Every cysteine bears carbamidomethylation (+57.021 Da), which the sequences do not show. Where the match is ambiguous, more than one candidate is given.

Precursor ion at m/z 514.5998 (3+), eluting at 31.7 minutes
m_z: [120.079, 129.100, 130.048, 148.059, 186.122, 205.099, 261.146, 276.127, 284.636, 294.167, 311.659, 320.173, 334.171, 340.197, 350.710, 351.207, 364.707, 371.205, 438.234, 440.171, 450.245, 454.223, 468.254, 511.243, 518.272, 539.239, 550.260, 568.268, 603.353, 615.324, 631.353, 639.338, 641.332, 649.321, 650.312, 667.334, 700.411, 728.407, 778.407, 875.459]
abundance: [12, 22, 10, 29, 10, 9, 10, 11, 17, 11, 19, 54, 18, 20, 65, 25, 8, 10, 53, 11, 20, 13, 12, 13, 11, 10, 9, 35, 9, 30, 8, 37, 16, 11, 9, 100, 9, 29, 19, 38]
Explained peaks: y1+ +E = 148.059 | y2+ +I = 261.146 | y7+ = 778.407 | y8+ +P = 875.459 | y8++ = 438.234 | b2+ +KG = 186.122 | b4+ +MH = 454.223 | b5+ +G = 511.243 | b6+ +G = 568.268 | b6++ = 284.636 | b7+ +V = 667.334 | b7++ = 334.171 | b13++ = 641.332 | y1-H2O+ = 130.048 | b6-H2O+ = 550.260 | b6-NH3++ = 276.127 | b7-H2O+ = 649.321 | b7-NH3+ = 650.312 | a7+ = 639.338 | PGGK internal = 340.197 | GGKQ internal = 371.205 | PGGKQ internal = 468.254 | PGGKQF internal = 615.324 | Imm-F = 120.079
Call: KGMHGGVPGGKQFIE - firm, 99%
PTMs: none
Elemental formula: C68H108N20O19S
Intensity explained: 63%
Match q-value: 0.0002
Protein: Extracellular glycoprotein lacritin (LACRT, Q9GZZ8)
Observed mass: 1540.778 Da

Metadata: The sample was taken from Homo sapiens. Endogenous (native) tear fluid peptides were profiled to characterise circulating O-glycopeptides and how O-glycan proximity affects proteolytic cleavage. Tear fluid from two individual donors and one pooled sample was analysed label-free without enzymatic digestion. Conditions of this sample: material: tear fluid; extract: endogenous peptides (10 kDa filtrate). The spectra come from peptides that were not subjected to protease digestion. Data were collected with HCD fragmentation on Orbitrap Eclipse.